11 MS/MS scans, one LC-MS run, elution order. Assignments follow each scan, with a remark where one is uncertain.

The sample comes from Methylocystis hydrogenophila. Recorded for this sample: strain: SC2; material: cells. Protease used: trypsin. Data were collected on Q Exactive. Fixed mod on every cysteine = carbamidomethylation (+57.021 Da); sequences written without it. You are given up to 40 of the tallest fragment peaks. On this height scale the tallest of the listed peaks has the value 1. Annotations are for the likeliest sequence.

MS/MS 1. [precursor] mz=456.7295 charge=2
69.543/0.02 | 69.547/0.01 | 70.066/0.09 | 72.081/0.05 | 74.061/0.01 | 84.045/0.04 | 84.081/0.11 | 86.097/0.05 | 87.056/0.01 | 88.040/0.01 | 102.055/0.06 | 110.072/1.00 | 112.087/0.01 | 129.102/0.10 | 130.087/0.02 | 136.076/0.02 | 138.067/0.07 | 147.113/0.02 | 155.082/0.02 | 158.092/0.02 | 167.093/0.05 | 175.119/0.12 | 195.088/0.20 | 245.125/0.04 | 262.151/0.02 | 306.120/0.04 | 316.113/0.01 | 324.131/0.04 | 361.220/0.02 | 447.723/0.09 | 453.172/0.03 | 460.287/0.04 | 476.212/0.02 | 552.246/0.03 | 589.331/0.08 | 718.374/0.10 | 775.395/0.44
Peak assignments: no ion series assigned
Ranked matches: not identified

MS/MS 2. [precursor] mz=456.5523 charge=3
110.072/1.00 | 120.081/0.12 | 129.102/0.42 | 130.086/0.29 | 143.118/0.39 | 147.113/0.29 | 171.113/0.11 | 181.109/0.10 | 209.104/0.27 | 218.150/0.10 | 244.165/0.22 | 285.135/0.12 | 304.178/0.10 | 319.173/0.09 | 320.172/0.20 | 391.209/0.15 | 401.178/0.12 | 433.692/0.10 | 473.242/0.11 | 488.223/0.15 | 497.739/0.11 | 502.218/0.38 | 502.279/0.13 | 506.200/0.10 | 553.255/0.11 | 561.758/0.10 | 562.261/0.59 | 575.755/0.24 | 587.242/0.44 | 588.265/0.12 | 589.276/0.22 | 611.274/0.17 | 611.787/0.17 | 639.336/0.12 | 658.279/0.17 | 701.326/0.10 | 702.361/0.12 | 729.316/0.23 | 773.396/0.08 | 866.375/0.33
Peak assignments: no ion series assigned
Ranked matches: no confident match

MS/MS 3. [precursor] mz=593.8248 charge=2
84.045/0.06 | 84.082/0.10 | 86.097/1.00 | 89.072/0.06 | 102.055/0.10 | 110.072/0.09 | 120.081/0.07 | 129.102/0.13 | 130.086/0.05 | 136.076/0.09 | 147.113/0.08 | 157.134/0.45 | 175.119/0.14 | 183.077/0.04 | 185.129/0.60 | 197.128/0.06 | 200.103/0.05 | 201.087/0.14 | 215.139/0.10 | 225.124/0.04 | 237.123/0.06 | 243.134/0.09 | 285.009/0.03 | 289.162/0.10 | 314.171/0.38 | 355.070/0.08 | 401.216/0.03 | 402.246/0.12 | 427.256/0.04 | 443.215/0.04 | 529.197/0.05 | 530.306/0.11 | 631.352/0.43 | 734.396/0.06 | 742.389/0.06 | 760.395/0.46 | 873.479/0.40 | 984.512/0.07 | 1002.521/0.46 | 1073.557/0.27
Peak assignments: no ion series assigned
Ranked matches: none found

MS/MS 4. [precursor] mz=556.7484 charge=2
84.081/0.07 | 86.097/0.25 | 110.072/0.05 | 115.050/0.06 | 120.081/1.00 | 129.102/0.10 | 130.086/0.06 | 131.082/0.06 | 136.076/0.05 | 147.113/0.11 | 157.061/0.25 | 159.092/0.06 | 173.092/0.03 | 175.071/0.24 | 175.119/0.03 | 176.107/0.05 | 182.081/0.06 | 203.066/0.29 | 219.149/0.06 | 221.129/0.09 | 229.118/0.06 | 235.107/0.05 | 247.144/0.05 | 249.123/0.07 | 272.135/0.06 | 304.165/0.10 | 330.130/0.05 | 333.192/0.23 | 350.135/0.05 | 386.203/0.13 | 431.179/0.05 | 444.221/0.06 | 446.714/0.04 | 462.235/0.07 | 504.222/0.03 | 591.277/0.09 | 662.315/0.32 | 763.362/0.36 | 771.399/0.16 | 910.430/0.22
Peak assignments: no ion series assigned
Ranked matches: none found

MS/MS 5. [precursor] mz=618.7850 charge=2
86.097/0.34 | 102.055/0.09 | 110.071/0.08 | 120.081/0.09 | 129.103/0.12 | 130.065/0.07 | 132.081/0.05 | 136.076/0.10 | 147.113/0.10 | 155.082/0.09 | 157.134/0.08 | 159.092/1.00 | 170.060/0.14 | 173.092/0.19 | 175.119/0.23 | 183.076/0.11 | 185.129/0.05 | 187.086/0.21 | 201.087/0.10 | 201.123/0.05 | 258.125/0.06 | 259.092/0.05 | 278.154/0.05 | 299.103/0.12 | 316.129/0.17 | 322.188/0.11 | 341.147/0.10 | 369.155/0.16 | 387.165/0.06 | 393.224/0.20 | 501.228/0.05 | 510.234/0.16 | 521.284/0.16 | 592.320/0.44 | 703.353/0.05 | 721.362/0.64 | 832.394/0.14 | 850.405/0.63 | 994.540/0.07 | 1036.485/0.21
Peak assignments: no ion series assigned
Ranked matches: no peptide assigned

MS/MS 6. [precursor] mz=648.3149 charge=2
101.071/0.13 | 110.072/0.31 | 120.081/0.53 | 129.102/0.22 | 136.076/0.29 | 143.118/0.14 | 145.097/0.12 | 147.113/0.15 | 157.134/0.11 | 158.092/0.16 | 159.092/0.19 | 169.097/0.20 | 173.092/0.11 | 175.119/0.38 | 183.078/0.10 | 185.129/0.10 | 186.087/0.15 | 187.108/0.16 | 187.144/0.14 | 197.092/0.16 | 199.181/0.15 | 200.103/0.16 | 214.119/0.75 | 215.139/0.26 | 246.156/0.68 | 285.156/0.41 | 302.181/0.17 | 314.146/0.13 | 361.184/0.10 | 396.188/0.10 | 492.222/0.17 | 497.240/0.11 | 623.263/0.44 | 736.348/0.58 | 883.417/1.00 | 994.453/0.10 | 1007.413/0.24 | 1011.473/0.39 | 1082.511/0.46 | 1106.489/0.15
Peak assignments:
175.12 → y1
246.16 → y2
361.18 → y3
492.22 → y4
623.26 → y5
736.35 → y6
883.42 → y7
1011.47 → y8
1082.51 → y9
214.12 → b2
285.16 → b3
158.09 → y1-NH3
994.45 → y8-NH3
497.24 → y8-H2O^2
197.09 → b2-NH3
396.19 → b4-NH3
186.09 → int. NA
200.10 → int. AQ
314.15 → int. NAQ
101.07 → immonium Q
120.08 → immonium F
Ranked matches:
1. VNAQFLMMDAR (prob. 99%)

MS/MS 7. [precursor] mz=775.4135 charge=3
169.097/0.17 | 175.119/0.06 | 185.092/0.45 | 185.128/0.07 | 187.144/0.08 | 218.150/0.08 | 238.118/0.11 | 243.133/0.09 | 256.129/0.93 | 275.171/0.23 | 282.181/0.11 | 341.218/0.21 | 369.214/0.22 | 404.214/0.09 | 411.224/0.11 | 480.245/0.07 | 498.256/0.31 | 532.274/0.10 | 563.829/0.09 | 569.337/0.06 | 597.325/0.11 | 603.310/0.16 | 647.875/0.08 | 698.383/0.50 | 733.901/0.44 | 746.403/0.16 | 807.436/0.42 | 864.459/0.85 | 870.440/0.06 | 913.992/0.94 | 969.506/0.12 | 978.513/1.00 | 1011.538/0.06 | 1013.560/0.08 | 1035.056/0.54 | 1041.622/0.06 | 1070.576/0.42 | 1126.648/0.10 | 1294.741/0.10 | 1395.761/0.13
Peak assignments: no ion series assigned
Ranked matches: no peptide assigned

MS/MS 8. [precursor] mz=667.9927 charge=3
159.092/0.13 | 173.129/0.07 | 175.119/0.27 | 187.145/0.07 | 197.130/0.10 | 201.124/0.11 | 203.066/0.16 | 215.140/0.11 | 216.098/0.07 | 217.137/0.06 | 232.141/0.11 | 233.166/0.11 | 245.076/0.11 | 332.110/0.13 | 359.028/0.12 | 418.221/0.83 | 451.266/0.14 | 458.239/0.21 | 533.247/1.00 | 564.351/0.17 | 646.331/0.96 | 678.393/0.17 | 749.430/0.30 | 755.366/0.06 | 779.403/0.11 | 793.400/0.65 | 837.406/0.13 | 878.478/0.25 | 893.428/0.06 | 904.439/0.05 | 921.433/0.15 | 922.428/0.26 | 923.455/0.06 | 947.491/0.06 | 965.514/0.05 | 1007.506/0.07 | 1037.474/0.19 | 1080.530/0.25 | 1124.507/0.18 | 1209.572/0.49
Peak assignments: no ion series assigned
Ranked matches: not identified

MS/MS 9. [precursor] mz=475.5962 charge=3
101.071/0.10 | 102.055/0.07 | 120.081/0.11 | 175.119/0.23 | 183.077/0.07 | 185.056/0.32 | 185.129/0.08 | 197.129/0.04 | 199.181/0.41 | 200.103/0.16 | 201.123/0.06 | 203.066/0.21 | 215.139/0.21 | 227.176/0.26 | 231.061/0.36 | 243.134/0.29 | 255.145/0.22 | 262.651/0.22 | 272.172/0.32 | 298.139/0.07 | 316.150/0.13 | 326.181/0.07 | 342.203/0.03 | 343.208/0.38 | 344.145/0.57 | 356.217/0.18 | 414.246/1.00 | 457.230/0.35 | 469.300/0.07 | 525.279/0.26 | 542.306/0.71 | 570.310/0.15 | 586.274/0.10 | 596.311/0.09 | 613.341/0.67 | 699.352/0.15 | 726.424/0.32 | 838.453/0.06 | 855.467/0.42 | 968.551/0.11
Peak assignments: no ion series assigned
Ranked matches: unidentified

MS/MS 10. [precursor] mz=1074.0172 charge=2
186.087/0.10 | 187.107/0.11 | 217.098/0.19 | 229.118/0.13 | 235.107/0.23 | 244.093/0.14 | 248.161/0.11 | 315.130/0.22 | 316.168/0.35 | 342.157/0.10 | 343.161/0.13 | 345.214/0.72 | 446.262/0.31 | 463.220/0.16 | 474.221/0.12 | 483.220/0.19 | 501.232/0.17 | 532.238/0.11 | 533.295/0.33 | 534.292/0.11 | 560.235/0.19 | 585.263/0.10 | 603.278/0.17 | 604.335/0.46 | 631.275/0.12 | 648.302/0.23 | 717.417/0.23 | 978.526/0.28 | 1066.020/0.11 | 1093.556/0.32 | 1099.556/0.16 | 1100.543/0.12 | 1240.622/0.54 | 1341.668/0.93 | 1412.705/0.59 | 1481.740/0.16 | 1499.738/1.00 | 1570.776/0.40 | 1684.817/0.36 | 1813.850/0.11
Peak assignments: no ion series assigned
Ranked matches: unidentified

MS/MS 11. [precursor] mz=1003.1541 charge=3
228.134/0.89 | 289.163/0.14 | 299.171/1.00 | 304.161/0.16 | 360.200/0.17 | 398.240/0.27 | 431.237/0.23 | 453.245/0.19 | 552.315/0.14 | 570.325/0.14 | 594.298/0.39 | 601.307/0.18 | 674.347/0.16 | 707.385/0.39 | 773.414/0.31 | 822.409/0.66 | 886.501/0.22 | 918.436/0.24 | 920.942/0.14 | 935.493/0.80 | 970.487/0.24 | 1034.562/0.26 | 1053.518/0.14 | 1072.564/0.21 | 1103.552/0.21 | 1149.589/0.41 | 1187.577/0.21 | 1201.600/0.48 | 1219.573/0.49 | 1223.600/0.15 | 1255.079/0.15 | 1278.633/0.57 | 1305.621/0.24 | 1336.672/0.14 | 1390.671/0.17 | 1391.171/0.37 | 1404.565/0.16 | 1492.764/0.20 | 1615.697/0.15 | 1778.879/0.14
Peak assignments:
289.16 → y3
360.20 → y4
431.24 → y5
594.30 → y6
707.39 → y7
822.41 → y8
935.49 → y9
1034.56 → y10
1149.59 → y11
228.13 → b2
299.17 → b3
398.24 → b4
570.33 → b6
552.32 → b6-H2O
Ranked matches:
1. NIAVTAPYMHDGSVATLDDVIDIYAAGGR picked at isotope +2 (prob. 90%)